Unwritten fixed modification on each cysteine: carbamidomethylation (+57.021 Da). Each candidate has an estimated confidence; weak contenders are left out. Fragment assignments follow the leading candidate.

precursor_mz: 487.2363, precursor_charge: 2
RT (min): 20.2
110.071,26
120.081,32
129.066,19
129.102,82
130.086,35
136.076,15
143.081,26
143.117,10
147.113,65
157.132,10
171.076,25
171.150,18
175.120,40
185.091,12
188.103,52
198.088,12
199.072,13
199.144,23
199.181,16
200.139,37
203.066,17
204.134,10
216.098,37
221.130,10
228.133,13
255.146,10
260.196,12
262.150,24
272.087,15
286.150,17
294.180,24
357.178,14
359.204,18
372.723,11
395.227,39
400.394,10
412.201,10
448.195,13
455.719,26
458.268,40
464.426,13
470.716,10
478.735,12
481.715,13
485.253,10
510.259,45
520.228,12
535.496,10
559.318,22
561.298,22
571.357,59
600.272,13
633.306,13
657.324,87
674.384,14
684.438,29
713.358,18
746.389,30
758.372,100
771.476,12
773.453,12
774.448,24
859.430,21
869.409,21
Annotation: 147.11: y1 | 294.18: y2 | 395.23: y3 | 510.26: y4 | 657.32: y5 | 758.37: y6 | 859.43: y7 | 216.10: b2 | 129.10: y1-H2O | 130.09: y1-NH3 | 198.09: b2-H2O | 199.07: b2-NH3 | 188.10: a2 | 120.08: immonium F
Candidates:
- NTTFDTFK | 0.99
Formula: C44H64N10O15; Explained intensity: 41%; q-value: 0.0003; Species: Homo sapiens; Order not shown by the fragments: none

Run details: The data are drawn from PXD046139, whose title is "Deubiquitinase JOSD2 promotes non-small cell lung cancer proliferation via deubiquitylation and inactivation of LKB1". The origin of the sample is Homo sapiens. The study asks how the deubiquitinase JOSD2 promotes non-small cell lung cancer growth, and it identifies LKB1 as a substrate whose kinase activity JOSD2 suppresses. Sample conditions: material: cell lysate affinity pull-down. The digestion used trypsin. Acquisition: HCD on Q Exactive Plus.